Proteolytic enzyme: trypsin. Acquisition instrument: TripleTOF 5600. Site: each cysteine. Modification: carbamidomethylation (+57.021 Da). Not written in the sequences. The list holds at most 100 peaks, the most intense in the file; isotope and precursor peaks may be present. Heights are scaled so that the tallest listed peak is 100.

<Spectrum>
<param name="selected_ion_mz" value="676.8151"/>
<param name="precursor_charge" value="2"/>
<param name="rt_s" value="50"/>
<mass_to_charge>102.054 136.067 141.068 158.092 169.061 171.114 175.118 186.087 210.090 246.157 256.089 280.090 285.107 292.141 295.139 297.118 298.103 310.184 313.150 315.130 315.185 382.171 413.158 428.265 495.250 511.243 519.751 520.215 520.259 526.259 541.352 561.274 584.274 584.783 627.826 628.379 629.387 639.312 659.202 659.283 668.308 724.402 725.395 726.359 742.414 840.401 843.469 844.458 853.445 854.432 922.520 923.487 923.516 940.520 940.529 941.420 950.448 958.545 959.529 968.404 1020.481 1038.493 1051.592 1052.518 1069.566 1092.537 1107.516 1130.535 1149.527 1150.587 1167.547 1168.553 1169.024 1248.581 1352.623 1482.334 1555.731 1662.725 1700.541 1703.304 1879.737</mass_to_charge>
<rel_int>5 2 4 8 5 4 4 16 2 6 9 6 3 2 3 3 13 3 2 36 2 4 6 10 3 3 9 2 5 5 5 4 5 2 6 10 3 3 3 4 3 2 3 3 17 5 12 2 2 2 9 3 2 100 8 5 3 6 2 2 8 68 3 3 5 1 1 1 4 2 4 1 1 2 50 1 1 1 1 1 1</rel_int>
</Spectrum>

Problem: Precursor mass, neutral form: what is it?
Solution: 1351.616 Da, which is the difference m/z − 1.00728 multiplied by 2.

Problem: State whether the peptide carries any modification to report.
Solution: Yes. Modification list: phosphorylation on S10.

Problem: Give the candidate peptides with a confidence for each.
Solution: {"NAEPTNSLLS[Phospho]AR": "near certain, 99%"}

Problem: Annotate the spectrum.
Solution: 102.05 = imm. E, 158.09 = a2, 169.06 = b2-NH3, 175.12 = y1, 186.09 = b2, 246.16 = y2, 295.14 = PTN-H2O internal, 297.12 = b3-H2O, 298.10 = b3-NH3, 313.15 = PTN internal, 315.13 = b3, 413.16 = y3, 428.27 = y4-H3PO4, 511.24 = y9-NH3 2+, 519.75 = y9 2+, 541.35 = y5-H3PO4, 584.27 = y10 2+, 627.83 = parent-H3PO4 2+, 628.38 = y6-H3PO4, 629.39 = y6-H3PO4 iso1, 639.31 = y5, 668.31 = parent-NH3 2+, 726.36 = y6, 742.41 = y7-H3PO4, 840.40 = y7, 843.47 = y8-H3PO4, 940.52 = y9-H3PO4, 1020.48 = y9-H2O, 1038.49 = y9, 1069.57 = y10-H3PO4, 1149.53 = y10-H2O, 1167.55 = y10, 1168.55 = y10 iso1, 1352.62 = parent

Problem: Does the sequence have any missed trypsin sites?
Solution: No missed sites.

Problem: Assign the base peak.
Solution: m/z 940.520 is y9-H3PO4: the last 9 residues (PTNSLLSAR), charge 1+ after loss of phosphoric acid.